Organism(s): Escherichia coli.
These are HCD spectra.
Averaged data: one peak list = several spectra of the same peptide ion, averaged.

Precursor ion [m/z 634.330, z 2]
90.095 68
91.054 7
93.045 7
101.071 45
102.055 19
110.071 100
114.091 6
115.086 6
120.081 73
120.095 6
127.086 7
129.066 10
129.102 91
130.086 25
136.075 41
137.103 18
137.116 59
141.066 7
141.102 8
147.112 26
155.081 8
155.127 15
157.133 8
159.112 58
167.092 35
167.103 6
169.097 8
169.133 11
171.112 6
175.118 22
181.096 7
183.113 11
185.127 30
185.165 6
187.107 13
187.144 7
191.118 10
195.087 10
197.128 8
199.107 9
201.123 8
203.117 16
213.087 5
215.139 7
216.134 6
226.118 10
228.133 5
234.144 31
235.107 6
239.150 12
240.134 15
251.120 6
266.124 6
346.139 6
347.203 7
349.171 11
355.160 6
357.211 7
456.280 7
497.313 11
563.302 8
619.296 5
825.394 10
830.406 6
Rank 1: SVQKDFTIDSK
Estimated confidence: 99%
Modifications: none
Formula: C55H90N14O20
Theoretical neutral mass: 1266.6456 Da
Cleavages seen: 6 of 10
Species: Escherichia coli
Order not shown by the fragments: S1-V2, Q3-K4, D5-F6, T7-I8
Peak labels:
90.095 68 unknown
91.054 7 unknown
93.045 7 unknown
101.071 45 immonium Q
102.055 19 unknown
110.071 100 unknown
114.091 6 unknown
115.086 6 unknown
120.081 73 immonium F
120.095 6 unknown
127.086 7 unknown
129.066 10 unknown
129.102 91 y1-H2O+
130.086 25 y1-NH3+
136.075 41 unknown
137.103 18 unknown
137.116 59 unknown
141.066 7 unknown
141.102 8 unknown
147.112 26 y1+
155.081 8 unknown
155.127 15 unknown
157.133 8 unknown
159.112 58 a2+
167.092 35 unknown
167.103 6 unknown
169.097 8 b2-H2O+
169.133 11 unknown
171.112 6 unknown
175.118 22 unknown
181.096 7 unknown
183.113 11 unknown
185.127 30 unknown
185.165 6 unknown
187.107 13 b2+
187.144 7 unknown
191.118 10 unknown
195.087 10 unknown
197.128 8 unknown
199.107 9 unknown
201.123 8 unknown
203.117 16 unknown
213.087 5 unknown
215.139 7 unknown
216.134 6 y2-H2O+
226.118 10 unknown
228.133 5 unknown
234.144 31 y2+
235.107 6 unknown
239.150 12 unknown
240.134 15 unknown
251.120 6 unknown
266.124 6 unknown
346.139 6 unknown
347.203 7 unknown
349.171 11 y3+
355.160 6 unknown
357.211 7 unknown
456.280 7 unknown
497.313 11 unknown
563.302 8 y5+
619.296 5 unknown
825.394 10 y7+
830.406 6 unknown